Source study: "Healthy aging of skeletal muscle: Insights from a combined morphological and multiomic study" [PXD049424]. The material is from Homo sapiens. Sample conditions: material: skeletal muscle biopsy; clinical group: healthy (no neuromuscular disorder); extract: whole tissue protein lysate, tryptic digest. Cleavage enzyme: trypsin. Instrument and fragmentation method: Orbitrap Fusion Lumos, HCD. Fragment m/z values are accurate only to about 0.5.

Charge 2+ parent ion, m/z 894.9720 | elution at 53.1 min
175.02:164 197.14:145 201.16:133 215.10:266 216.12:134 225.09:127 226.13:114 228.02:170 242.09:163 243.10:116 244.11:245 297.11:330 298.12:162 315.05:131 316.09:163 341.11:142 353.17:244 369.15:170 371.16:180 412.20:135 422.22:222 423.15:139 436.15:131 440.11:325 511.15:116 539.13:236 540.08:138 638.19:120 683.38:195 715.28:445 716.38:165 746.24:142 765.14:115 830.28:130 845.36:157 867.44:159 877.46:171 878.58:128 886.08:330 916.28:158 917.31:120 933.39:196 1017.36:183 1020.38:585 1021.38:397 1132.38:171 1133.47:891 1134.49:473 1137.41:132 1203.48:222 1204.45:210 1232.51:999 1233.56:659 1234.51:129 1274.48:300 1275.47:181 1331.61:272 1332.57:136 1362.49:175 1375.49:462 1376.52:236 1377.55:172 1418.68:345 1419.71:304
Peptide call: ELQSVVLSCDFRPAPK
ID confidence: secure
PTMs: none; Matched intensity: 59%; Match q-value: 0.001; From protein: Obscurin (OBSCN, Q5VST9); Organism: Homo sapiens; Precursor neutral mass: 1787.929 Da; Order not shown by the fragments: E1-Q3, F11-R12, P15-K16
Peak labels: 215.10 a2, 225.09 b2-H2O, 244.11 y2, 297.11 y3-H2O, 315.05 y3, 353.17 b3-H2O, 371.16 b3, 412.20 y4, 440.11 b4-H2O, 539.13 b5-H2O, 638.19 b6-H2O, 715.28 y6, 716.38 y6 isotope, 830.28 y7, 886.08 precursor-H2O++, 933.39 y8, 1020.38 y9, 1021.38 y9 isotope, 1133.47 y10, 1134.49 y10 isotope, 1203.48 b11-H2O, 1232.51 y11, 1233.56 y11 isotope, 1331.61 y12, 1332.57 y12 isotope, 1418.68 y13, 1419.71 y13 isotope